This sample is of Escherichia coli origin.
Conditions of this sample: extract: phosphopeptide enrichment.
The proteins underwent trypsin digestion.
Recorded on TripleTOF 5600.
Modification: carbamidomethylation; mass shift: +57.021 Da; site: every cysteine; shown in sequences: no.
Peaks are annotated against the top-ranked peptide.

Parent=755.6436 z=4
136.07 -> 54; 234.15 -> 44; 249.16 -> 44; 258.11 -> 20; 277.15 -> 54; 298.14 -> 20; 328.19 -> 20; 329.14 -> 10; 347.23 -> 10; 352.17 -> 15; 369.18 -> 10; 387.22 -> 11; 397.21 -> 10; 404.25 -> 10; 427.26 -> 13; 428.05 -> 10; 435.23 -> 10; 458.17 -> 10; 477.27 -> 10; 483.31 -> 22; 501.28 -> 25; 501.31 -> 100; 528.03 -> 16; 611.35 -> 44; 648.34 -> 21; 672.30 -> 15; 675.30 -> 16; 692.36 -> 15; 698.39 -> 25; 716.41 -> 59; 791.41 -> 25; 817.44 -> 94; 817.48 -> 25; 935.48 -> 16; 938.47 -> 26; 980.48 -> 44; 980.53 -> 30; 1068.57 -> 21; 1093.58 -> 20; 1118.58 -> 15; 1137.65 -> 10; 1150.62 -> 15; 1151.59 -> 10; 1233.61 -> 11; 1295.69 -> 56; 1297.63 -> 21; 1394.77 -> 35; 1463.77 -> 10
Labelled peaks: 234.15 y2 | 249.16 a2 | 277.15 b2 | 347.23 y3 | 387.22 y4-NH3 | 404.25 y4 | 427.26 internal VEVV | 611.35 y6-H2O | 648.34 b11++ | 698.39 y7-H2O | 817.44 b7 | 935.48 b17++ | 1093.58 y10 | 1150.62 y11 | 1295.69 b11 | 1463.77 b13-H2O
Candidate peptides: {"YIVEVVNHNLNVSSTAEGLYTSQPGISK": 0.90}
Modifications: none | Monoisotopic mass: 3018.5298 Da | Bonds covered: 8 of 27 | Protein: HTH-type transcriptional regulator CysB (cysB, P0A9F5) | Position in protein: 8-35 | Species: Escherichia coli | Order taken from the database: Y1-I2, V3-N7, H8-N11, V12-E17, L19-P24, S27-K28